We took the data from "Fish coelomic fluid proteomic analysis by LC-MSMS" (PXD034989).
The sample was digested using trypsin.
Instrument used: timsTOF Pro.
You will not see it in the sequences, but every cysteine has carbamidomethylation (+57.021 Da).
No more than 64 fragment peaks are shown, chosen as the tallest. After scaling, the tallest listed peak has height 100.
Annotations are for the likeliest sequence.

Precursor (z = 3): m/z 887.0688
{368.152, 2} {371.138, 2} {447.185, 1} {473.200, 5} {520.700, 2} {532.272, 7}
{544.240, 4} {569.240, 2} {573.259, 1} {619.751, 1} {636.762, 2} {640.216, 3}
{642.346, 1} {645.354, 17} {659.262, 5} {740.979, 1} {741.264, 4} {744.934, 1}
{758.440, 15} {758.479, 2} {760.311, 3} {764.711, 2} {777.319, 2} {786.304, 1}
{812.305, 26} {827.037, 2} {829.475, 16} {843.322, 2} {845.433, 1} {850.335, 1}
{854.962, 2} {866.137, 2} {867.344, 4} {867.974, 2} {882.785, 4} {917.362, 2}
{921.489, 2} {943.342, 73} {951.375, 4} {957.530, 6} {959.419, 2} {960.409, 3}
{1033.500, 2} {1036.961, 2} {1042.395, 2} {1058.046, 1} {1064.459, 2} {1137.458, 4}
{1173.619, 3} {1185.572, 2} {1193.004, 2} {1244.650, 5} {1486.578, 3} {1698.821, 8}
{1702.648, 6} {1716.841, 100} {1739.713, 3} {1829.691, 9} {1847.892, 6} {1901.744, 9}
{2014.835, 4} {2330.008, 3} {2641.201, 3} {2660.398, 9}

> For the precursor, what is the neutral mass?
Taking the proton mass 1.00728 off the m/z and then multiplying by 3 gives 2658.185 Da.

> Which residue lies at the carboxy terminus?
Lysine, i.e. K.

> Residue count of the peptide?
Length: 24 residues.

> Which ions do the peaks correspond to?
  532.272 y5
  645.354 y6 +I
  758.440 y7 +L
  829.475 y8 +A
  957.530 y9 +Q
  1173.619 y11 +DT
  1244.650 y12 +A
  1716.841 y16
  1847.892 y17 +M
  368.152 b3 +THE
  741.264 b6 +DEE
  371.138 b6++
  812.305 b7 +A
  943.342 b8 +M
  520.700 b9++ +P
  1137.458 b10 +P
  1486.578 b13 +YDA
  1702.648 b15 +DT
  1901.744 b17 +QA
  951.375 b17++
  2014.835 b18 +L
  1064.459 b19++ +I
  1193.004 b22++ +DAA
  1698.821 y16-H2O
  447.185 int(PYDA)
  473.200 int(PPYD)
  544.240 int(PPYDA)
  659.262 int(PPYDAD)

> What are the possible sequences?
THEDEEAMPPYDADTQALIDAAQK
ID confidence: high, 99%

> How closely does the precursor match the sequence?
m/z calculated: 887.0658. Resulting error: +3.4 ppm.